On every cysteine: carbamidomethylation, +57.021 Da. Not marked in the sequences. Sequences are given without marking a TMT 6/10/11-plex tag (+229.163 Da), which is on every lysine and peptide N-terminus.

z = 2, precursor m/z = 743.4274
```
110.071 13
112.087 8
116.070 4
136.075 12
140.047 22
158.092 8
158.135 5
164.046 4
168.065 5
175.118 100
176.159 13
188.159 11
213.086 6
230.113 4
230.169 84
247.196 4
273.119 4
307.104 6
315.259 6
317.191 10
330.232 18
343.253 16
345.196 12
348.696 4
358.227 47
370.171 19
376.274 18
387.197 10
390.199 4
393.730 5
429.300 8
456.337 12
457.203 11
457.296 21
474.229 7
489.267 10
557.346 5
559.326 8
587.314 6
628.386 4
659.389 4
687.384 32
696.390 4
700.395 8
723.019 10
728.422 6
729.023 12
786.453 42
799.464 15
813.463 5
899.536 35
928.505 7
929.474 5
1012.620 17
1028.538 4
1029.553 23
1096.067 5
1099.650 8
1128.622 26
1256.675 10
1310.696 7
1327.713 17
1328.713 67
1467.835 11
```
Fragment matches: 112.09 (R-NH3 immonium), 158.09 (y_1-NH3), 175.12 (y_1), 213.09 (internal PD), 230.17 (tag ion), 273.12 (y_2-NH3), 330.23 (a_1), 358.23 (b_1), 370.17 (y_3-NH3), 387.20 (y_3), 429.30 (a_2), 457.20 (y_4-NH3), 457.30 (b_2), 474.23 (y_4), 587.31 (y_5), 659.39 (a_4), 687.38 (b_4), 700.40 (y_6), 786.45 (b_5), 799.46 (y_7), 899.54 (b_6), 928.51 (y_8), 1012.62 (b_7), 1029.55 (y_9), 1099.65 (b_8), 1128.62 (y_10)
Sequence: QVTEVIISPDR [0.99]
PTMs: only the fixed ones; Theoretical neutral mass: 1484.8401 Da; Observed mass: 1484.840 Da; Order taken from the database: P9-D10

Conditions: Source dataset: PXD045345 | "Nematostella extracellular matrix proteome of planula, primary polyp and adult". Sample origin: Nematostella vectensis. Recorded for this sample: material: decellularized mesoglea (extracellular matrix). The protein sample was treated with trypsin for digestion. For these measurements the instrument was Q Exactive.